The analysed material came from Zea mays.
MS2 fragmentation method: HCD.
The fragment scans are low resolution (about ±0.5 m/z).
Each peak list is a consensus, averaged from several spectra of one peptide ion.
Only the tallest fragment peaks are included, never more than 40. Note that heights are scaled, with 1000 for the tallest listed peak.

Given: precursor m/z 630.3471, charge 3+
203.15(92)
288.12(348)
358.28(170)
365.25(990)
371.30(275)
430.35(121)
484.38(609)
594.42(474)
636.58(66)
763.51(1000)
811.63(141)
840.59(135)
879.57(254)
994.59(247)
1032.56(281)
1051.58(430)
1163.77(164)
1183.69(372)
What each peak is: 365.25 y3 +FAK; 763.51 y7; 1163.77 y11; 371.30 b3 +KLE; 484.38 b4 +L; 1183.69 b11; 1032.56 y10-18; 879.57 b8-17; 994.59 b9-17; 811.63 a7
First choice: KLELLEIGDDGIEVFAK
Confidence: fairly confident, 90%
Could also be: nothing close
Modified residues: none; Molecular formula: C86H141N19O28; Share of listed intensity explained: 70%; Bonds covered: 6 of 16